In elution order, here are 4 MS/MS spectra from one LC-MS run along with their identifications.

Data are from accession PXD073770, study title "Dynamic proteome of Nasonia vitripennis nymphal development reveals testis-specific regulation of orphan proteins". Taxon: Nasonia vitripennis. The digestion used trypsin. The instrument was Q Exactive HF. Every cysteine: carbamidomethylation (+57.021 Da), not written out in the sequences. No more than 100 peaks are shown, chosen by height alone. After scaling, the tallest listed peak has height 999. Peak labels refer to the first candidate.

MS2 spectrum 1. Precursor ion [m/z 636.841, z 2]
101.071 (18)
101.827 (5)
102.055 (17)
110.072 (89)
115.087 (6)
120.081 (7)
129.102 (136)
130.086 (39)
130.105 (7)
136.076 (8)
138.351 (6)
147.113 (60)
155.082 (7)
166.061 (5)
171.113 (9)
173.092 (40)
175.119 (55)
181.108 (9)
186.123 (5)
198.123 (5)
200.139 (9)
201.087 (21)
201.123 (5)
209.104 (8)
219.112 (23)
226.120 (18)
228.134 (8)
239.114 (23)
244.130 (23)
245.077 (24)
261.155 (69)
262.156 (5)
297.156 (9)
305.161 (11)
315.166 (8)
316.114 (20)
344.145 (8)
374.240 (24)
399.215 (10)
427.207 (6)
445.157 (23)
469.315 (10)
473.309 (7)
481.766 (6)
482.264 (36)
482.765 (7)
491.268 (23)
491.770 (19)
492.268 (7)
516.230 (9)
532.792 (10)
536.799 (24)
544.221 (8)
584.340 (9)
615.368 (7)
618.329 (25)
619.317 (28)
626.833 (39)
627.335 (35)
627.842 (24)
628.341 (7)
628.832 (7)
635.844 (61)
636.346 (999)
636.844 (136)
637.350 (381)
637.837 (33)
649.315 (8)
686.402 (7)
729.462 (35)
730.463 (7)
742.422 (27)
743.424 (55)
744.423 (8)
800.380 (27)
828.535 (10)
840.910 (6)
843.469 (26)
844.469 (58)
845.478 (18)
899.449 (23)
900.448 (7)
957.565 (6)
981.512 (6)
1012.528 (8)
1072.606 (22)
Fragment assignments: y1+ +K (147.113), y2+ +N (261.155), y3+ +I (374.240), y4+ +V (473.309), y6+ +KQ (729.462), y7+ +V (828.535), y8+ +E (957.565), y9+ +D (1072.606), y9++ (536.799), b2+ +AE (201.087), b3+ +D (316.114), b4+ +E (445.157), b5+ +V (544.221), b7+ +KQ (800.380), b8+ +V (899.449), b9+ +I (1012.528), y1-H2O+ (129.102), y1-NH3+ (130.086), y2-NH3+ (244.130), y5-NH3+ (584.340), a2+ (173.092), a5+ (516.230), parent++ (636.844), int. DEV (344.145), int. KQVI (469.315), immonium Q (101.071), immonium E (102.055), y1-H2O+ isotope (130.105), y2+ isotope (262.156), y6+ isotope (730.463), b8+ isotope (900.448)
Proposed sequence: AEDEVKQVINK 99%
Theoretical neutral mass: 1271.6721 Da
Matched intensity: 27%
Protein: Uncharacterized protein (100119722, A0A7M7G8H0)
Taxon: Nasonia vitripennis

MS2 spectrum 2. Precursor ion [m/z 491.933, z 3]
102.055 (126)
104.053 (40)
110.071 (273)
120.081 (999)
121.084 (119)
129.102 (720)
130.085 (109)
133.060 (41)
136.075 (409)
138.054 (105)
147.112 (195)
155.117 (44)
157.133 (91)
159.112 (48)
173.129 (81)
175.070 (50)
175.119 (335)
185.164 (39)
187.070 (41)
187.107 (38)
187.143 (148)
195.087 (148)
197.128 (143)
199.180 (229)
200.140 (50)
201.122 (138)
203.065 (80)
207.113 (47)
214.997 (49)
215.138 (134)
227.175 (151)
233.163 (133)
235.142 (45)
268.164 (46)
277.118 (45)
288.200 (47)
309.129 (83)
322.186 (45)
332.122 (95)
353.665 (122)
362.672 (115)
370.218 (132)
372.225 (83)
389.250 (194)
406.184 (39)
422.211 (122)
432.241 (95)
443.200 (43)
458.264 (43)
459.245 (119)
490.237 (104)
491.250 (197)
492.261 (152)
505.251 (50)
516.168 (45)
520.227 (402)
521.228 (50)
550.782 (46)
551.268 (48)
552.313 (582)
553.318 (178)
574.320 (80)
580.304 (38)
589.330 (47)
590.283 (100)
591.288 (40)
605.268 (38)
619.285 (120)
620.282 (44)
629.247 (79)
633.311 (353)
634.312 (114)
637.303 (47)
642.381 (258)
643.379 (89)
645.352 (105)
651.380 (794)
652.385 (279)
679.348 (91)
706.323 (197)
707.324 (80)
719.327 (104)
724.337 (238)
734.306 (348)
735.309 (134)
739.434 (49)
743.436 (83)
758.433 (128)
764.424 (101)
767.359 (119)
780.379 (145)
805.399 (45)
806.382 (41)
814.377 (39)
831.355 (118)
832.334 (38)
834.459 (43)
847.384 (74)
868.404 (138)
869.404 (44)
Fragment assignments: y1+ +R (175.119), y2+ +I (288.200), y3+ +T (389.250), y4+ +Y (552.313), y5+ +V (651.380), b2+ +GH (195.087), b3+ +N (309.129), b4+ +I (422.211), b6+ +TN (637.303), b7+ +S (724.337), b7++ (362.672), y3-NH3+ (372.225), b5-H2O+ (505.251), b7-H2O+ (706.323), b7-H2O++ (353.665), b8-H2O+ (805.399), b8-NH3+ (806.382), immonium H (110.071), immonium Y (136.075), y4+ isotope (553.318), y5+ isotope (652.385), b7-H2O+ isotope (707.324)
Proposed sequence: GHNITNSVVYTIR 99%
Theoretical neutral mass: 1472.7736 Da
Matched intensity: 32%
Protein: Ubiquitin-like modifier-activating enzyme ATG7 (A0A7M7QXX2)
Taxon: Nasonia vitripennis
Further peaks fit a co-eluting peptide: HCSMLQEMHFR, charge 3, m/z 492.55; its peaks: y2+ (322.186), y3+ (459.245), b4+ (516.168), y4+ (590.283), y5+ (719.327), y6+ (847.384)

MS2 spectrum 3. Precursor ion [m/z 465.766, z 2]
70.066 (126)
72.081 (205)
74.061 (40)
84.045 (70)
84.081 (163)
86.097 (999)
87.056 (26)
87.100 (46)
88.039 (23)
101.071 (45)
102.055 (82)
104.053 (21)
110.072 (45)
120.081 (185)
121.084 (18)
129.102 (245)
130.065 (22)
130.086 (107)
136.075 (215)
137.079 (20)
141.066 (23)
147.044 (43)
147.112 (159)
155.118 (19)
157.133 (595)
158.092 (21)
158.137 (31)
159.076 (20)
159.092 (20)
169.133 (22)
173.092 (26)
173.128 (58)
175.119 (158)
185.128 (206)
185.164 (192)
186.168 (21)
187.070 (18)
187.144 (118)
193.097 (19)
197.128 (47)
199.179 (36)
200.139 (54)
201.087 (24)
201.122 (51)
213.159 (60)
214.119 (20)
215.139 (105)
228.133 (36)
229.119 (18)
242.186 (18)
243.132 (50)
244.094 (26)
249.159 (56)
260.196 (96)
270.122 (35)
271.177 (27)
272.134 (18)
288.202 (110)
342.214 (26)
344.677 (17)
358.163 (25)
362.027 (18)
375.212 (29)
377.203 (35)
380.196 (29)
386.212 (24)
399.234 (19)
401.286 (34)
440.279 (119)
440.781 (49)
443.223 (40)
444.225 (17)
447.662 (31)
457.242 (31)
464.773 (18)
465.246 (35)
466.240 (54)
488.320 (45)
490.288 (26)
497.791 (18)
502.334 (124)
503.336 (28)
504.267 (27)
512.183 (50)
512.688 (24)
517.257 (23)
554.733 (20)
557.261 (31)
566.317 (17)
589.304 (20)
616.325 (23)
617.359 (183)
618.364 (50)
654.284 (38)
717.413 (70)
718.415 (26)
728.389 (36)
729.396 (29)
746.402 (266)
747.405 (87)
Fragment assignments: y1+ +R (175.119), y2+ +L (288.202), y3+ +I (401.286), y4+ +T (502.334), y5+ +D (617.359), y6+ +E (746.402), b2+ +AL (185.128), y1-NH3+ (158.092), y2-NH3+ (271.177), y6-H2O+ (728.389), a2+ (157.133), int. TI-CO (187.144), int. TI-H2O (197.128), int. TI (215.139), int. LE (243.132), int. LED (358.163), immonium T (74.061), immonium E-H2O (84.045), immonium L/I (86.097), immonium D (88.039), immonium E (102.055), immonium L/I isotope (87.100), a2+ isotope (158.137), y4+ isotope (503.336), y5+ isotope (618.364), y6-H2O+ isotope (729.396), y6+ isotope (747.405)
Proposed sequence: ALEDTILR 99%
Theoretical neutral mass: 929.5182 Da
Matched intensity: 49%

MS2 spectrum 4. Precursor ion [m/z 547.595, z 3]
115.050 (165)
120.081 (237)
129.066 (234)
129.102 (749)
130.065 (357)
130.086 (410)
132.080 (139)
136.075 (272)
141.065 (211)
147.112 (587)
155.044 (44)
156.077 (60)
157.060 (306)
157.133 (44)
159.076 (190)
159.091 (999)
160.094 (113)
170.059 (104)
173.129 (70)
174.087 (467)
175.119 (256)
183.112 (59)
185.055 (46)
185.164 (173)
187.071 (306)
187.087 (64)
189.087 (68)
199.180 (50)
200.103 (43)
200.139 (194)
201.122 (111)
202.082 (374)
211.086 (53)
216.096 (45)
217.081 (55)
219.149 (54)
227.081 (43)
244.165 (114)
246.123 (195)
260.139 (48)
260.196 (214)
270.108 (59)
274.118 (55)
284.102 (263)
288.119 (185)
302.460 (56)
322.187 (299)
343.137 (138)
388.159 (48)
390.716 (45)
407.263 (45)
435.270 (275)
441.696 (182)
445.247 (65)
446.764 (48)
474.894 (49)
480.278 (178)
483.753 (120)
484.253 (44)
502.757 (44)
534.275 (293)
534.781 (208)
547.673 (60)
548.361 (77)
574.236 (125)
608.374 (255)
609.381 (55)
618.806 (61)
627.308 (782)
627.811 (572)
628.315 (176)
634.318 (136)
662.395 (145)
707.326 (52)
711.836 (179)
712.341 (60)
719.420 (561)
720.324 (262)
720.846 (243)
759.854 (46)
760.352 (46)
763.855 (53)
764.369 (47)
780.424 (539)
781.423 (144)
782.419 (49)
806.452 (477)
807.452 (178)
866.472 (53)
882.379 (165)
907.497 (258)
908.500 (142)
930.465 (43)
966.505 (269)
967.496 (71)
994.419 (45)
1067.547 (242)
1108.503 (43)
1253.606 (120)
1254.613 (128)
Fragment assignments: y1+ +K (147.112), y2+ +I (260.196), y4+ +GY (480.278), y5+ +K (608.374), y7+ +GD (780.424), y7++ (390.716), y8+ +W (966.505), y8++ (483.753), y9+ +T (1067.547), y9++ (534.275), y11+ +GE (1253.606), y11++ (627.308), y13++ +SW (763.855), b2+ +NS (202.082), b3+ +W (388.159), y1-H2O+ (129.102), y1-NH3+ (130.086), y11-NH3++ (618.806), y12-NH3++ (711.836), b2-NH3+ (185.055), a2+ (174.087), int. SW-CO (246.123), int. SW (274.118), immonium Y (136.075), immonium W (159.091), immonium W isotope (160.094), y8++ isotope (484.253), y9++ isotope (534.781), y5+ isotope (609.381), y11++ isotope (627.811), y11++ 2nd isotope (628.315), y12-NH3++ isotope (712.341), y7+ isotope (781.423), y7+ 2nd isotope (782.419), y11+ isotope (1254.613)
Proposed sequence: NSWGETWGDKGYIK 99%
Theoretical neutral mass: 1639.7631 Da
Matched intensity: 51%
Protein: Cathepsin L (A0A7M7QEV7)
Taxon: Nasonia vitripennis
Further peaks fit a co-eluting peptide: ADTSGNLIFR, charge 2, m/z 547.29; its peaks: y1+ (175.119), b2+ (187.071), b3+ (288.119), y2+ (322.187), y3+ (435.270), y5+ (662.395), y6+ (719.420), y7+ (806.452), y8+ (907.497)